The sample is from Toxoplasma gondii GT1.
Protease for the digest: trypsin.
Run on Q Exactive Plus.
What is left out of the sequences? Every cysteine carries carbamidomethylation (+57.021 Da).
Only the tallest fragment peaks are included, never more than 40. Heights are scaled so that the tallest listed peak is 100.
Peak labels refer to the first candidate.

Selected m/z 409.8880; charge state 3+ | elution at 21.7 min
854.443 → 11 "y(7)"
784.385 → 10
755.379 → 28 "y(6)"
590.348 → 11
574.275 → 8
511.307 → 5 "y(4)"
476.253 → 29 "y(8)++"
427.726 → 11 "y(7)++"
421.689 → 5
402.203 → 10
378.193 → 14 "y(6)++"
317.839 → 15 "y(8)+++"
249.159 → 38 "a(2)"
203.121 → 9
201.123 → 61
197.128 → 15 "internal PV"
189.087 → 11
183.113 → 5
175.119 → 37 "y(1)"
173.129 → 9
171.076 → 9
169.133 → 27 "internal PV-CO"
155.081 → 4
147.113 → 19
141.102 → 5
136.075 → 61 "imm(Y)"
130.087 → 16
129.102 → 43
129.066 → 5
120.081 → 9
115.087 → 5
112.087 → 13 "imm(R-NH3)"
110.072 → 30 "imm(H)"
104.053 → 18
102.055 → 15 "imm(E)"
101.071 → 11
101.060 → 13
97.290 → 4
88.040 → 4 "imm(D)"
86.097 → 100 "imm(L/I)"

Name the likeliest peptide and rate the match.
LYPVDEHAKR
ID confidence: very strong, 99%